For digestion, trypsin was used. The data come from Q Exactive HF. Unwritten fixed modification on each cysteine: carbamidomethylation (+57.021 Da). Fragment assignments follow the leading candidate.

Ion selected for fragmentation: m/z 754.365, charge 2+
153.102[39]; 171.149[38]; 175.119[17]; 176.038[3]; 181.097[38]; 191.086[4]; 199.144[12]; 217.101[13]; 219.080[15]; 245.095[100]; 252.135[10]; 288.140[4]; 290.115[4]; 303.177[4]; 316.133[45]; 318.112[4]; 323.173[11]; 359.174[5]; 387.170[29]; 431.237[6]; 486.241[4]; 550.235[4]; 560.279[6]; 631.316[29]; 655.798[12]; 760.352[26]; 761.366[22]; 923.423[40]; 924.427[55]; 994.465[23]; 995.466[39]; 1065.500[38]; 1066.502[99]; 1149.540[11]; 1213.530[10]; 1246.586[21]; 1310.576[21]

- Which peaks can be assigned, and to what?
  175.119: y1 +R, 303.177: y2 +Q, 431.237: y3 +Q, 560.279: y4 +E, 631.316: y5 +A, 760.352: y6 +E, 923.423: y7 +Y, 994.465: y8 +A, 1065.500: y9 +A, 199.144: b2 +VV, 171.149: a2, 290.115: int. M(+15.99)AA, 316.133: int. PM(+15.99)A, 387.170: int. PM(+15.99)AA, 550.235: int. PM(+15.99)AAY

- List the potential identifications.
  VVPM(+15.99)AAYEAEQQR (confidence 99%)

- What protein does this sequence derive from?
  Membrane protein insertase YidC (yidC, A0AAD3ZX60, Microbacterium maritypicum), residues 313 to 325; number of other genes with the same peptide: 1.